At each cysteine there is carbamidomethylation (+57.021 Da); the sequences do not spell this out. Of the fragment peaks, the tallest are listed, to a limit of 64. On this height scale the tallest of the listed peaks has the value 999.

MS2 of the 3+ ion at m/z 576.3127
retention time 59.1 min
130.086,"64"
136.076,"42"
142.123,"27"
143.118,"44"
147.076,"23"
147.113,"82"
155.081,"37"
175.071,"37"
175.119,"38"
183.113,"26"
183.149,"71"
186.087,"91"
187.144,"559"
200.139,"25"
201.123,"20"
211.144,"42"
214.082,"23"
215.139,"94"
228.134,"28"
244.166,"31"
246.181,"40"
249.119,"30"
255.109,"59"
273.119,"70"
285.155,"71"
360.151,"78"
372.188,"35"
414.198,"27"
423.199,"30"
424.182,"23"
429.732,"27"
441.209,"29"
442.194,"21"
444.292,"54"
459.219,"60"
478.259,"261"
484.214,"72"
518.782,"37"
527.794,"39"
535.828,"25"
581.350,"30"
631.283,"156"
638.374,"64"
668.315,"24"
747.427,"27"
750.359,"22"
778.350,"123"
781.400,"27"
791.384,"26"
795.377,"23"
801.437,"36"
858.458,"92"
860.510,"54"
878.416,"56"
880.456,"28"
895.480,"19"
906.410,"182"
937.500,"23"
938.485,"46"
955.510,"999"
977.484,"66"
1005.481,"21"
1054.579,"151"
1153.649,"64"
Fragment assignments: 955.51 -> y9 | 187.14 -> a2 | 478.26 -> y9++ | 1054.58 -> y10 | 215.14 -> b2 | 858.46 -> y8 | 186.09 -> int. GQ | 360.15 -> int. SSGQ | 285.16 -> int. GQV | 273.12 -> int. SGQ | 1153.65 -> y11 | 638.37 -> y6 | 255.11 -> int. SGQ-H2O | 444.29 -> y4 | 938.49 -> y9-NH3 | 136.08 -> immonium Y | 527.79 -> y10++ | 175.12 -> y1 | 155.08 -> int. PG | 175.07 -> int. SS | 801.44 -> y7 | 372.19 -> int. SGQV | 581.35 -> y5 | 228.13 -> int. QV | 429.73 -> y8++ | 183.11 -> int. LS-H2O | 200.14 -> int. QV-CO | 147.08 -> int. SS-CO | 201.12 -> int. LS
Plausible peptides:
  TLSSGQVVPGYGHGVLR (99%)
Mods: none; Molecular formula: C76H123N23O23; Theoretical neutral mass: 1725.9162 Da; Precursor mass error: +0.0 ppm; Share of listed intensity explained: 66%; Bond coverage: 10 of 16; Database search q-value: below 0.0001; Taxon: Cajanus cajan; Observed mass: 1725.916 Da

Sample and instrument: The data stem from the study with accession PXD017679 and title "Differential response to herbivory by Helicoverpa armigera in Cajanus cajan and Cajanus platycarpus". The sample derives from Cajanus cajan. Sample conditions: material: leaf. Cleavage enzyme: trypsin. Instrument | Q Exactive HF.